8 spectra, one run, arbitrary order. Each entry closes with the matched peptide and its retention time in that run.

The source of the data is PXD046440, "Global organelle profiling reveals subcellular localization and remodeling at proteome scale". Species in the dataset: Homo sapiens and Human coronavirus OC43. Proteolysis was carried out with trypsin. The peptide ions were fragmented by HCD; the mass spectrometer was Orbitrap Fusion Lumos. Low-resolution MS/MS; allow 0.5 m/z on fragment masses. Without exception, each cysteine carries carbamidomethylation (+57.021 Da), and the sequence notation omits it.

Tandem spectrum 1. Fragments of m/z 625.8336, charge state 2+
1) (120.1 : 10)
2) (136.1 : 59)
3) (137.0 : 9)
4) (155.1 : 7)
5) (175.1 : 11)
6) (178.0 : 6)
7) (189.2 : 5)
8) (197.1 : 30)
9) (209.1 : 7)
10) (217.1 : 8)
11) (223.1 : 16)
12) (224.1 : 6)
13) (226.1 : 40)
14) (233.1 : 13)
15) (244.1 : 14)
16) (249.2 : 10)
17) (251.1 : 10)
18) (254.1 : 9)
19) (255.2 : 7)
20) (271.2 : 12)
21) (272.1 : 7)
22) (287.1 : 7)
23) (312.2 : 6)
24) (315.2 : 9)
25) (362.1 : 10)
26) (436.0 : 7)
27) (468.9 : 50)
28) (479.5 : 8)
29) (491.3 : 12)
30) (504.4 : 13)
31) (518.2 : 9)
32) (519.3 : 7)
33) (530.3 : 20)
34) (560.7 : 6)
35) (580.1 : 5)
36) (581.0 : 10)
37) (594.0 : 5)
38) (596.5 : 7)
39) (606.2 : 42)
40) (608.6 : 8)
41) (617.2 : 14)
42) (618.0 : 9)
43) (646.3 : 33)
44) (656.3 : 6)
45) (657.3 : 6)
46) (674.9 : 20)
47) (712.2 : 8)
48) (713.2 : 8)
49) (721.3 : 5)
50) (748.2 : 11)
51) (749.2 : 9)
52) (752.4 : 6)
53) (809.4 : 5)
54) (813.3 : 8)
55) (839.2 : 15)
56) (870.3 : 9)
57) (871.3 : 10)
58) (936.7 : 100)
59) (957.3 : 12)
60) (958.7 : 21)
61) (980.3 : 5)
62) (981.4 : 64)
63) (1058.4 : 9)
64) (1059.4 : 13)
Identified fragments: b2-H2O (155.1), y1 (175.1), b3-H2O (226.1), b3 (244.1), y2-NH3 (271.2), a4 (287.1), b4 (315.2), y9^2+ (468.9), y10^2+ (504.4), y7 (752.4), b10-NH3 (809.4), y8 (839.2), y9 (936.7), b12-NH3 (1059.4)
Proposed peptide: ATAAPSGNGVHLR (99%)
tR = 13.1 min

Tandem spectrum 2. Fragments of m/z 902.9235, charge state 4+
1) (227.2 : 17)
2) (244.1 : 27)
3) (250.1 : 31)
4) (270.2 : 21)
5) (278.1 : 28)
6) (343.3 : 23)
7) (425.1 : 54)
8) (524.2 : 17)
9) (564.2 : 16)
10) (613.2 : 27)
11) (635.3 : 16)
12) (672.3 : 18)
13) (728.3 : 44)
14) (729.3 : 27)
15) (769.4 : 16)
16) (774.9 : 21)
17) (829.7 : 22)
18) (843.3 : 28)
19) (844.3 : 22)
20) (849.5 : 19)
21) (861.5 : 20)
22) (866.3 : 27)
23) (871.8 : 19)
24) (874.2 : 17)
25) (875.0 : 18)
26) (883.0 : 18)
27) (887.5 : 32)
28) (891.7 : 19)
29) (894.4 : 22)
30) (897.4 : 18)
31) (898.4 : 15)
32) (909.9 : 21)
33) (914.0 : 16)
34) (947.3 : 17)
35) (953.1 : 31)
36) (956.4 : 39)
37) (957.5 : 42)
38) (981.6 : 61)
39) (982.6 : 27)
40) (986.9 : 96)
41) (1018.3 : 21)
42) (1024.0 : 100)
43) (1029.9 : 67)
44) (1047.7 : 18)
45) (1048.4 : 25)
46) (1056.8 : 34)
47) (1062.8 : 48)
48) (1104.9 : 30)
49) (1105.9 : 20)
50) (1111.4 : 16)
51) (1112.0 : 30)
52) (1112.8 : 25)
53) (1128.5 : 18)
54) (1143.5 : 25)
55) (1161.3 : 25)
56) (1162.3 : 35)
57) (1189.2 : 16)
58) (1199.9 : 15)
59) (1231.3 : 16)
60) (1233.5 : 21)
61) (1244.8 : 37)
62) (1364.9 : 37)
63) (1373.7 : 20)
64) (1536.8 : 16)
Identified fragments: a2 (250.1), b2 (278.1), y3 (343.3), b3 (425.1), b4 (524.2), y10^2+ (564.2), b5-NH3 or y12^2+ (635.3), y6 (672.3), y8-NH3 (849.5), y8 (866.3), y23^3+ (871.8), y24^3+ (909.9), y25^3+ (953.1), b15^2+ (957.5), y18^2+ (981.6), y26^3+ (986.9), b27^3+ (1056.8), y20^2+ (1112.0), y21^2+ (1161.3)
Proposed peptide: NYM[+15.9949]VQTEDQYVFIHEALLEAATCGHTEVPAR (99%)
tR = 58.6 min

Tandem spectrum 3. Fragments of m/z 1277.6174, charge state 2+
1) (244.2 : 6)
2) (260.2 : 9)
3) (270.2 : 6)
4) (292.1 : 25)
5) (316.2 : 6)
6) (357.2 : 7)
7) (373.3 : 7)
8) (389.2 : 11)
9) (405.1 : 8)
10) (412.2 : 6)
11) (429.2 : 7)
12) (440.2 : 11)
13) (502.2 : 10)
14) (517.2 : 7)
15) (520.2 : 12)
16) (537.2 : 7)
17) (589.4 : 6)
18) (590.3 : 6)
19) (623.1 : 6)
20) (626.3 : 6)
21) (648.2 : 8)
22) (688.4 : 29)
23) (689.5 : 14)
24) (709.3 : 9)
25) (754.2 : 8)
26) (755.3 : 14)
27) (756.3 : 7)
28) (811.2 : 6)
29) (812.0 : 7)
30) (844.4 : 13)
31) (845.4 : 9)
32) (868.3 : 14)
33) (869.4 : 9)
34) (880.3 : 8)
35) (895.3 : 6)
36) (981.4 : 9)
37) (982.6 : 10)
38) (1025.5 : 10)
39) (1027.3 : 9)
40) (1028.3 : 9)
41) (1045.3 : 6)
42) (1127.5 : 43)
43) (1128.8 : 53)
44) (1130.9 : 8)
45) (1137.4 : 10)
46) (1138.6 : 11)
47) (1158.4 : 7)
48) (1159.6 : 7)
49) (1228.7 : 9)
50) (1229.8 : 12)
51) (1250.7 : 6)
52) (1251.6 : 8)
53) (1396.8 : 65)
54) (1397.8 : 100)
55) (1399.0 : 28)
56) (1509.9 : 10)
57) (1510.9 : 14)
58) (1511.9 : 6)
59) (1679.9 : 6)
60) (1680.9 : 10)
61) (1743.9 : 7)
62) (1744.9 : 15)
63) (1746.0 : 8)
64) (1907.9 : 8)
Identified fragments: y2 (260.2), b2 (292.1), y3 (373.3), b3 (405.1), y4 or b4-H2O (502.2), b4 (520.2), b5 (648.2), y5 (688.4), y5 iso1 (689.5), y13^2+ (755.3), b6 (811.2), y7 (844.4), y7 iso1 (845.4), b7-H2O (880.3), b8-H2O (1027.3), b8-NH3 (1028.3), b8 (1045.3), y9 (1127.5), b9 (1158.4), y10 (1228.7), y12 (1396.8), y13 (1509.9), y15 (1743.9)
Proposed peptide: MCLDQYSM[+15.9949]LPATPWGVWEIIK (99%)
tR = 70.3 min

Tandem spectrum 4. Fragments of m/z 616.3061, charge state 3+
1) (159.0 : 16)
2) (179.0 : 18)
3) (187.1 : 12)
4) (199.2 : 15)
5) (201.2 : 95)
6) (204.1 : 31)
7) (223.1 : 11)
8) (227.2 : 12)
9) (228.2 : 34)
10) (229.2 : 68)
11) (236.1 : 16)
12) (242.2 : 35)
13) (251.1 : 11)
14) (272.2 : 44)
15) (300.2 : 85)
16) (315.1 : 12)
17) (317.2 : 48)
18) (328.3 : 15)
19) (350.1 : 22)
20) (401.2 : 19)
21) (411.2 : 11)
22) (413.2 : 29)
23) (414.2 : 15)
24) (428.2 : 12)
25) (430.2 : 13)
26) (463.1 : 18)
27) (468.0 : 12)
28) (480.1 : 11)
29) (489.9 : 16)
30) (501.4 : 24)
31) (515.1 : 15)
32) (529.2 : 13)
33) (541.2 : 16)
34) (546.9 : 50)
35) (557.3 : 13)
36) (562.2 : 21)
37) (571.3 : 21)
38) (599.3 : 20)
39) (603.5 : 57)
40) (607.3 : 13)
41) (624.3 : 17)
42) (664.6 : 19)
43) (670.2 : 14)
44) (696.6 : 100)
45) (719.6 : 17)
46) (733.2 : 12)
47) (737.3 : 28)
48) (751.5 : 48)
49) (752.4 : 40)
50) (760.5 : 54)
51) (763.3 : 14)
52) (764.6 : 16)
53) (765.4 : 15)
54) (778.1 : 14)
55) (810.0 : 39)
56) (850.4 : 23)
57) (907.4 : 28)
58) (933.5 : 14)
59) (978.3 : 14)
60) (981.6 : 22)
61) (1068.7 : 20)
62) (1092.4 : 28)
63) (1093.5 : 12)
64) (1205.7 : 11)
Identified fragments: immonium W (159.0), a2 or y3^2+ (201.2), b2 (229.2), a3 (300.2), b3 (328.3), y3 (401.2), a4 (428.2), y9^2+ (489.9), y4 (529.2), y10^2+ (546.9), y11^2+ (603.5), b5-H2O (624.3), y12^2+ (696.6), y6 (733.2), y13^2+ (760.5), b14-H2O^2+ (763.3), y14^2+ (810.0), y8 (907.4), y9 (978.3), y10 (1092.4), y10 iso1 (1093.5), y11 (1205.7)
Proposed peptide: DIVQWLNASSGM[+15.9949]KPER (99%)
tR = 42.6 min

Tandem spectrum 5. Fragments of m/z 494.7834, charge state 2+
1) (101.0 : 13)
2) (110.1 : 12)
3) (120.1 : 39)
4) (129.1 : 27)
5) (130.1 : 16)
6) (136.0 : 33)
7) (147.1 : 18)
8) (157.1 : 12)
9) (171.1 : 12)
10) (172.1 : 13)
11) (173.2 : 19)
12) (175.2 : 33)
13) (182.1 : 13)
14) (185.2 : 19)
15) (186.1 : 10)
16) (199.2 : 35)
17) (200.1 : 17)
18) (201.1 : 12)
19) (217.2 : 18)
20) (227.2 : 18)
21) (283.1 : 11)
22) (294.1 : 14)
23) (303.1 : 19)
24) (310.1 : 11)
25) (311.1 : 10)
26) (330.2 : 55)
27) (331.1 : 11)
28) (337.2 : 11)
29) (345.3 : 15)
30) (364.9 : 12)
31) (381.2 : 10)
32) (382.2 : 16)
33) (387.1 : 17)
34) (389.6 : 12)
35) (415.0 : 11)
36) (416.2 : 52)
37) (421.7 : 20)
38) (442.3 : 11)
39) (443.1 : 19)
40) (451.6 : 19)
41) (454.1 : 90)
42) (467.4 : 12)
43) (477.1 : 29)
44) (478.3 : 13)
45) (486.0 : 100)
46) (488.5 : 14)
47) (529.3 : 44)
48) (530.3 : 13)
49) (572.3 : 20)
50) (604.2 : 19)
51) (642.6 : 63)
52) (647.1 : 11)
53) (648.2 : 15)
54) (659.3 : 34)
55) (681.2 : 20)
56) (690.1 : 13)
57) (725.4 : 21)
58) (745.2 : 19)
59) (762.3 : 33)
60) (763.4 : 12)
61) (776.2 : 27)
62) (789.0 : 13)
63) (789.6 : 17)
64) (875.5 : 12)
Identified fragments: a1 (101.0), y1-H2O (157.1), a2 (172.1), y1 (175.2), b2-H2O (182.1), y2 (303.1), b3-NH3 (330.2), y3 (416.2), b4-NH3 (443.1), prec-H2O^2+ (486.0), y4 (529.3), y4 iso1 (530.3), y5 (642.6), y6 (789.6)
Proposed peptide: QAM[+15.9949]LLLQR (99%)
tR = 24.7 min

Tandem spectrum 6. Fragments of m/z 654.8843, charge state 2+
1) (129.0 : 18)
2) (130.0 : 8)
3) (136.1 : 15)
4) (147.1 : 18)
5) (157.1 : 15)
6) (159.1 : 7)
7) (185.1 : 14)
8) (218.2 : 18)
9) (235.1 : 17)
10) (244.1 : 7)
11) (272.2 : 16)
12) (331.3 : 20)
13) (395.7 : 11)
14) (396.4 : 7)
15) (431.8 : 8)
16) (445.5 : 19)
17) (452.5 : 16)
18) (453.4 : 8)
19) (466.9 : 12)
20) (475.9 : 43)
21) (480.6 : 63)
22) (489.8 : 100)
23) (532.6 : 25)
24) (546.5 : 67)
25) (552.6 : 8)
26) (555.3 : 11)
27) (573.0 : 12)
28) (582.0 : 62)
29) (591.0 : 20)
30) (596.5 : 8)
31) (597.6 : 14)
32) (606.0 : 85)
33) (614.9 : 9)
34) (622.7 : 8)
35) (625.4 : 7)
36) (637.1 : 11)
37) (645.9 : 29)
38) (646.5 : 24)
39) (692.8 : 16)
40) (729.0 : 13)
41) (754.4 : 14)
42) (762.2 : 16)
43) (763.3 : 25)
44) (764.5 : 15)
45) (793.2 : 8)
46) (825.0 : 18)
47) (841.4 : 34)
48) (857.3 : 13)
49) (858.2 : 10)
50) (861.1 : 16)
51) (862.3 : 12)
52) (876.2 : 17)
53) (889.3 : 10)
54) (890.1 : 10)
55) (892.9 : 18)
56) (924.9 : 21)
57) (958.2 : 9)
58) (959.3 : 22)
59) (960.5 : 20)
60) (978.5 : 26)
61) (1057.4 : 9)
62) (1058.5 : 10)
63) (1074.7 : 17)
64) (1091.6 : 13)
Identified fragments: y1-H2O or a1 (129.0), y1 (147.1), y2 (218.2), y3 (331.3), b8^2+ (489.8), b9^2+ (546.5), y5 (555.3), b10^2+ (582.0), b5 (625.4), prec-H2O^2+ (645.9), b6 (754.4), b7 (841.4), b8 (978.5), b9 (1091.6)
Proposed peptide: RILELESHLAK (99%)
tR = 22.9 min

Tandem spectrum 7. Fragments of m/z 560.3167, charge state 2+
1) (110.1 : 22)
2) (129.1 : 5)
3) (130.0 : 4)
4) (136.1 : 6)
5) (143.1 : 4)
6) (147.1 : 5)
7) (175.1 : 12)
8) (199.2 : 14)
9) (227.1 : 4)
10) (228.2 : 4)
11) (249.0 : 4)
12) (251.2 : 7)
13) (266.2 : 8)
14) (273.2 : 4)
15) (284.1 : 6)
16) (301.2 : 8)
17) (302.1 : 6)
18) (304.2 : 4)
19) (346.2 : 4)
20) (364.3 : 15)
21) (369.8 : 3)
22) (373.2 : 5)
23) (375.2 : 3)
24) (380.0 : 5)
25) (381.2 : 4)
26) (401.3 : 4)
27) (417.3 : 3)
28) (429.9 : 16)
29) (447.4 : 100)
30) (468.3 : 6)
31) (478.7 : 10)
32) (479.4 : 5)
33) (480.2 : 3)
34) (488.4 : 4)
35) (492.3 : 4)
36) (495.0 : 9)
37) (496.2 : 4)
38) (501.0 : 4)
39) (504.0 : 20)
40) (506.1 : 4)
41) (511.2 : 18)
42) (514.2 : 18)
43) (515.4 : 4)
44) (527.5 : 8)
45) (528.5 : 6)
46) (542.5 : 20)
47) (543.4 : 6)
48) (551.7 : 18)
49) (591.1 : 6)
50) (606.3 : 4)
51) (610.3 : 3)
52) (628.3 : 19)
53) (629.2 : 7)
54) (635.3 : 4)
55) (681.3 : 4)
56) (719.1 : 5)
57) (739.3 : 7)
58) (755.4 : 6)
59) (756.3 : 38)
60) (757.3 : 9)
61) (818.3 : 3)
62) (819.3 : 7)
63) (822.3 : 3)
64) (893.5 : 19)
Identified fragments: immonium H (110.1), y1 (175.1), a2 (199.2), b2 (227.1), y2 (304.2), b3-H2O (346.2), b3 (364.3), y3 (417.3), y7^2+ (447.4), b4 (492.3), y8-H2O^2+ (495.0), y8^2+ (504.0), y4 (514.2), y4 iso1 (515.4), b5 (606.3), y5-H2O (610.3), y5 (628.3), y5 iso1 (629.2), y6 (756.3), y6 iso1 (757.3), y7 (893.5)
Proposed peptide: LLHQNPLER (99%)
tR = 17.5 min

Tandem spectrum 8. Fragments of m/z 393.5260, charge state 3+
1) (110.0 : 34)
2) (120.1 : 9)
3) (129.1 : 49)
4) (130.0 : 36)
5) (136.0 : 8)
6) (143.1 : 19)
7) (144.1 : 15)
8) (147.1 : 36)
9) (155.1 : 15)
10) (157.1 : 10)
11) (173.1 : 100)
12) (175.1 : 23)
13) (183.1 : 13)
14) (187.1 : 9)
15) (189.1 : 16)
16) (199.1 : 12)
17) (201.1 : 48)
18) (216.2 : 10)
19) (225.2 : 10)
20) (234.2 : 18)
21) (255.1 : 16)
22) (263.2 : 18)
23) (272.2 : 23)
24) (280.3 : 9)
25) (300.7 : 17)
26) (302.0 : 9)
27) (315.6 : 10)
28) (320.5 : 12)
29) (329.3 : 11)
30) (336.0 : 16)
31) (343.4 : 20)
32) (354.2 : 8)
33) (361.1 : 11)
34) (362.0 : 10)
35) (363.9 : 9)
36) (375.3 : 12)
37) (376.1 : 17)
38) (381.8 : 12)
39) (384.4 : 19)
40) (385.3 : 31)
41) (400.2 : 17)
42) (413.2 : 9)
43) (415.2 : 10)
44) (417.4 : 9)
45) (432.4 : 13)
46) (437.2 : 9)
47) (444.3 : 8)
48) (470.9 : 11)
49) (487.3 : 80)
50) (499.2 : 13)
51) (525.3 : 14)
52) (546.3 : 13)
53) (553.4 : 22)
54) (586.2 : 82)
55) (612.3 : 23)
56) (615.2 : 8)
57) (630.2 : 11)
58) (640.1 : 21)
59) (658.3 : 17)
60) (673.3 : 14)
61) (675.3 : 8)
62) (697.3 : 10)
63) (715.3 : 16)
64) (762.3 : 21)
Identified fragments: y1-H2O (129.1), y1 (147.1), a2 (173.1), b2-H2O or y5^3+ (183.1), b2 (201.1), y7^2+ or b7^2+ (381.8), y4 or b4 (417.4), y8^2+ (432.4), y5 or y10^2+ (546.3), y6 (675.3), b7 or y7 (762.3)
Proposed peptide: SLDTSEEGGRK (99%)
tR = 2.9 min